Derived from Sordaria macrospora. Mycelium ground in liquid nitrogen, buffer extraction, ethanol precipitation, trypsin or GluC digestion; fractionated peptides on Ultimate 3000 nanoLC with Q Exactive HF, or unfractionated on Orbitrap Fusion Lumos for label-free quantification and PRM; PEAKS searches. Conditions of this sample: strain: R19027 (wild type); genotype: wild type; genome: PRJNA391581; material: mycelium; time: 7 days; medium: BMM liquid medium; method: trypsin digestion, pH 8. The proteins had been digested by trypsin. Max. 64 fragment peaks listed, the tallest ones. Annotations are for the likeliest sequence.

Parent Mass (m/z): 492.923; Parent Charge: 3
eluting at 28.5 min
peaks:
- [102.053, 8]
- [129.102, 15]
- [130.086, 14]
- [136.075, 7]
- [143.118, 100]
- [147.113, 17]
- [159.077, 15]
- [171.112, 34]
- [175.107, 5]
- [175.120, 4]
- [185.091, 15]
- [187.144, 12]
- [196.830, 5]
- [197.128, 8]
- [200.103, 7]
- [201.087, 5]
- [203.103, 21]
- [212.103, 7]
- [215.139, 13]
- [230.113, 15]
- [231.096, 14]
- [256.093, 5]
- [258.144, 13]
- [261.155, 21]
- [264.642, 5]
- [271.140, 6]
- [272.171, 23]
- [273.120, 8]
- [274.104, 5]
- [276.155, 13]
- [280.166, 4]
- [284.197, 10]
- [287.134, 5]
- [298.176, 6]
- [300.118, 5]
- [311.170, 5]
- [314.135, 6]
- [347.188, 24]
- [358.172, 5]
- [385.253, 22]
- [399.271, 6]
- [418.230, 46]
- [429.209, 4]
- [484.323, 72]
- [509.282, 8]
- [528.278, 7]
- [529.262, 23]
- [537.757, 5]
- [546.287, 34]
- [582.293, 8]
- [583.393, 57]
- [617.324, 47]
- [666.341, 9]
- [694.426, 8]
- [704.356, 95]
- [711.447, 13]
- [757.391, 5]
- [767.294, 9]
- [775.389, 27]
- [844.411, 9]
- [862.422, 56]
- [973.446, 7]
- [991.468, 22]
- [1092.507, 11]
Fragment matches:
147.11,y1 +K
276.16,y2 +E
347.19,y3 +A
418.23,y4 +A
546.29,y5 +Q
617.32,y6 +A
704.36,y7 +S
775.39,y8 +A
862.42,y9 +S
991.47,y10 +E
1092.51,y11 +T
171.11,b2 +GL
284.20,b3 +L
129.10,y1-H2O
130.09,y1-NH3
258.14,y2-H2O
528.28,y5-H2O
529.26,y5-NH3
264.64,y5-H2O++
844.41,y9-H2O
537.76,y11-H2O++
143.12,a2
159.08,internal SA
175.11,internal TT-CO
185.09,internal TT-H2O
187.14,internal LT-CO
197.13,internal LT-H2O
200.10,internal AQ
201.09,internal AE
203.10,internal TT
212.10,internal ASA-H2O
215.14,internal LT
230.11,internal ASA
231.10,internal TE
271.14,internal AQA
287.13,internal SAQ
358.17,internal ASAQ
102.05,immonium E
Assignment: GLLTTESASAQAAEK (0.99)
Formula: C61H105N17O25
Theoretical neutral mass: 1475.7468 Da
Share of listed intensity explained: 70%
Bonds covered: 13 of 14
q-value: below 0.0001
Source protein: MON2 protein (SMACR_03354, A0A8S8ZKV0)
Protein's organism: Sordaria macrospora
Measured neutral mass: 1475.747 Da
Stretches of unproven order: G1-L2